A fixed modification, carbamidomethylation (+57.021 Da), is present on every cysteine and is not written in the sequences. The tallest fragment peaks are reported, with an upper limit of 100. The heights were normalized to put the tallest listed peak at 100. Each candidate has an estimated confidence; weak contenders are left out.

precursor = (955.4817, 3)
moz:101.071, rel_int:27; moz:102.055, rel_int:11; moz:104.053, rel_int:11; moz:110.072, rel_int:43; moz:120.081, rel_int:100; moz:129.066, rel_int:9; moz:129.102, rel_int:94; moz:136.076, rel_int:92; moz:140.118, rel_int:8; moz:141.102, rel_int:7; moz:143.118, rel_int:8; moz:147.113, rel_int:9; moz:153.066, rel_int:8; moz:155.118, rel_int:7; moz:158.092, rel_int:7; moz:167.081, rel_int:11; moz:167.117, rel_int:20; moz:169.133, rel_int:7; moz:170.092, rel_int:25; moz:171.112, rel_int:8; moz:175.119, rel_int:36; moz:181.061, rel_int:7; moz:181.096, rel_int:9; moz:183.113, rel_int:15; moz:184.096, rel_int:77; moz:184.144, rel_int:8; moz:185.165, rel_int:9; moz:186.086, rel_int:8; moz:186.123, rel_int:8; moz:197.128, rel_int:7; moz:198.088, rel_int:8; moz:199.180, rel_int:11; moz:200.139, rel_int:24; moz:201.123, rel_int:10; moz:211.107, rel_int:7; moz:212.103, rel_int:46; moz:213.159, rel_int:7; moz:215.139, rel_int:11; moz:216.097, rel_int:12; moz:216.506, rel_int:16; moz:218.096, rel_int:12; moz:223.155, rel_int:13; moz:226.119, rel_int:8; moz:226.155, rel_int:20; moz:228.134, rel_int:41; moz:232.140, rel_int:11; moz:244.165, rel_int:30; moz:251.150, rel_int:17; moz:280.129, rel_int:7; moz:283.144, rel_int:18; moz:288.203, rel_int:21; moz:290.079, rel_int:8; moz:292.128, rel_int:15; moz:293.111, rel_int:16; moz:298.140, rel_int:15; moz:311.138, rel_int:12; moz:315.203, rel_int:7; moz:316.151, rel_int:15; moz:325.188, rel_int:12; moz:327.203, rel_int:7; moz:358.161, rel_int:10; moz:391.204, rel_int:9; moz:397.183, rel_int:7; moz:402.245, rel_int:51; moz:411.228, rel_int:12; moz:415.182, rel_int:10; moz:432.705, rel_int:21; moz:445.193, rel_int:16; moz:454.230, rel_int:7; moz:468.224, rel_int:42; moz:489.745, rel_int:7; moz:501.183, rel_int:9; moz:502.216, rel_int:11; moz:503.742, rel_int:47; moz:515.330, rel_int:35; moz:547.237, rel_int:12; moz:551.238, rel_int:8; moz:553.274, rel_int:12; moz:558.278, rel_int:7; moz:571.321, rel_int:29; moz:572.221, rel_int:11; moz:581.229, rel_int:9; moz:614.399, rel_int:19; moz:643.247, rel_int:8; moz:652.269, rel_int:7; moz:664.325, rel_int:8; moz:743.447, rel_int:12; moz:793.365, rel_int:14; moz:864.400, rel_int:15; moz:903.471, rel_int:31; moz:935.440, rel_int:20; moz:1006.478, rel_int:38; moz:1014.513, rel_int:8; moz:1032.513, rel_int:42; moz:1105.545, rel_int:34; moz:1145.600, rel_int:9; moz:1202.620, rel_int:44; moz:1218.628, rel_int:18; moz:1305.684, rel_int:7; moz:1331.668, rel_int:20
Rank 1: PVGHCLEAAAVLSK(succ)EGIECEVINLR - highly likely, 90%
Elemental formula: C122H202N34O41S2; Calculated monoisotopic mass: 2863.4208 Da; Matched intensity: 40%; Backbone bonds with an ion: 20 of 24; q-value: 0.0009; Protein's organism: Mus musculus
Marked peaks:
- 102.055: E immonium
- 110.072: H immonium
- 158.092: y1-NH3
- 169.133: a2
- 175.119: y1
- 197.128: b2
- 226.155: a3
- 288.203: y2
- 327.203: internal VIN
- 397.183: b7^2
- 402.245: y3
- 415.182: internal K(succ)EG
- 432.705: b8^2
- 445.193: internal SK(succ)E
- 468.224: b9^2
- 502.216: internal SK(succ)EG
- 503.742: b10^2
- 515.330: y4
- 551.238: b5
- 553.274: b11^2
- 558.278: internal LSK(succ)E
- 614.399: y5
- 664.325: b6
- 743.447: y6
- 793.365: b7
- 864.400: b8
- 903.471: y7
- 935.440: b9
- 1006.478: b10
- 1032.513: y8
- 1105.545: b11
- 1145.600: y9
- 1202.620: y10
- 1218.628: b12
- 1331.668: y11

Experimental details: Origin (species): Mus musculus. enzyme=trypsin. Mass spectrometer Q Exactive HF, fragmentation HCD.